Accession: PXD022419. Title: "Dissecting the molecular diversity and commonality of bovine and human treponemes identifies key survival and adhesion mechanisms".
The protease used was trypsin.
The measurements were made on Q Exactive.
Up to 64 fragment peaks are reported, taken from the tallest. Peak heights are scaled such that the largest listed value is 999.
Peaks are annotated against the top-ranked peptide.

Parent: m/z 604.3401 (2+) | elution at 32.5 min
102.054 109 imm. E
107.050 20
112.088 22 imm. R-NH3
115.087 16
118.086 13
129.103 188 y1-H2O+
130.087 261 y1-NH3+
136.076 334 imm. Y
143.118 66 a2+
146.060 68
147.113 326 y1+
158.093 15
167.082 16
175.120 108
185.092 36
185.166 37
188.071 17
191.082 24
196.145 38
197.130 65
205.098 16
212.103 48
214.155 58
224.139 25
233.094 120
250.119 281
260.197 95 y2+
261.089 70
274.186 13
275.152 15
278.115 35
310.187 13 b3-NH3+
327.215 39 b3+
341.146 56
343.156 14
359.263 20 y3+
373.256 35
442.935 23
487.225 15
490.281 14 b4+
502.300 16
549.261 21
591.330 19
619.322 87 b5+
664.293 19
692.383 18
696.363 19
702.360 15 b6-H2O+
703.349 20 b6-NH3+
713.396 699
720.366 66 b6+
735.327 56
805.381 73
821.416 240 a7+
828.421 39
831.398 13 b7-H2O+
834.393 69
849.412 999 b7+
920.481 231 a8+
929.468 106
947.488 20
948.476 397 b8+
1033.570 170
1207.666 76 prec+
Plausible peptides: {"GIRYETEVIK": "99%"}
Theoretical neutral mass: 1206.6608 Da | Intensity explained: 58% | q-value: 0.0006 | Source protein: Large ribosomal subunit protein uL6 (rplF, A0AA87NUQ8) | Position in protein: 162-171